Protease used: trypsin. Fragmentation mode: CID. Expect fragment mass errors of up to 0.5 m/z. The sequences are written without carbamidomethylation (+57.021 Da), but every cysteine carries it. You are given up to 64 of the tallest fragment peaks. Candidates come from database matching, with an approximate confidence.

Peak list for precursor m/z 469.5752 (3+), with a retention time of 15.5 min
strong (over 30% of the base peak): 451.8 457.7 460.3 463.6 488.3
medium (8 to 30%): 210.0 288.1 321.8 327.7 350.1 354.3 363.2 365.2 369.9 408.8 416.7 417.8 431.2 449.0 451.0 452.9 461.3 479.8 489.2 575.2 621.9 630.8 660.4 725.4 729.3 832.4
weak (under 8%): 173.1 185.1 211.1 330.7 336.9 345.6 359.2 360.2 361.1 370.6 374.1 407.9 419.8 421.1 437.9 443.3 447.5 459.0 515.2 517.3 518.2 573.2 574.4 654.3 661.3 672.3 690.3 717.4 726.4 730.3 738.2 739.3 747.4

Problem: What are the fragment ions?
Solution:
ion	m/z
y6 2+	288.1
y7 2+	345.6
b7 2+	359.2
y3	360.2
y8 2+	374.1
b8 2+	416.7
y4	431.2
b9 2+	460.3
precursor-H2O 3+	463.6
b10-H2O 2+	479.8
y5	488.3
y5 isotope	489.2
b5	573.2
y6	575.2
b13-H2O 2+	621.9
b13 2+ or y13-H2O 2+	630.8
b6	660.4
b6 isotope	661.3
y7	690.3
b7	717.4
y8	747.4
b8	832.4

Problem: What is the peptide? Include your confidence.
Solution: KLTETSGDSGANVK, probability 99%

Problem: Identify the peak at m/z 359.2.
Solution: The peak at m/z 359.2 comes from b7 2+, that is, the first 7 residues (KLTETSG), charge 2+.

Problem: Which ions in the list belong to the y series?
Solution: y3, y4, y5, y6, y7 and y8.

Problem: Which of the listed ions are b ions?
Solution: b5, b6, b7, b8 and b9.

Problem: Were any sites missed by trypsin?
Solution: The sequence shows 1: after K1.